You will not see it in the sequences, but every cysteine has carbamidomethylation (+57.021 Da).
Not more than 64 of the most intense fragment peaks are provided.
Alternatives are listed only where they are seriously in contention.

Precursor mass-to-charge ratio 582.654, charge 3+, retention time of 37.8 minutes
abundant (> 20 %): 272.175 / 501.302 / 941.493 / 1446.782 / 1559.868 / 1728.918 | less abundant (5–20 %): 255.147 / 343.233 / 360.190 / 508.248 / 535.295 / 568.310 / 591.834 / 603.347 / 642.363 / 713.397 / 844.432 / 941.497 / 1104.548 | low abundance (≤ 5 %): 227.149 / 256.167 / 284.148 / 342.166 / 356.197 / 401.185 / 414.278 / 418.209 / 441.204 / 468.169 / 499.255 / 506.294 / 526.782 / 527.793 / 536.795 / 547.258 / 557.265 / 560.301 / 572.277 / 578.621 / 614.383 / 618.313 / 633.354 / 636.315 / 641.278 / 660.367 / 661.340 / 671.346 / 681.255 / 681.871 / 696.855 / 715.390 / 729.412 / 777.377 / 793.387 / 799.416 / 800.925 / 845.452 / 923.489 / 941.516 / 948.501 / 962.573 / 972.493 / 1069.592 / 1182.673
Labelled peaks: 272.175 a2+ | 343.233 y3+ | 414.278 y4+ | 501.302 y5+ | 506.294 int YTIK | 526.782 y10-NH3++ | 535.295 y10++ | 591.834 y11++ | 614.383 y6+ | 633.354 y12-H2O++ | 642.363 y12++ | 715.390 y13-NH3++ | 729.412 y7+ | 844.432 y8+ | 923.489 y9-H2O+ | 941.493 y9+ | 1069.592 y10+ | 1182.673 y11+ | 1446.782 y13+ | 1559.868 y14+
Likeliest peptide: WLYTIKPDDISAPVK (confident, 99%)
Modifications: none
Explained intensity: 61%
Cleavages seen: 12 of 14
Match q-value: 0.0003
Measured neutral mass: 1744.940 Da
Termini: one end was not made by the enzyme
Stretches of unproven order: P13-K15

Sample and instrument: organism=Caulobacter vibrioides NA1000. Experimental condition: strain: NA1000; material: whole cells. Protease for the digest: trypsin. The data come from timsTOF Pro.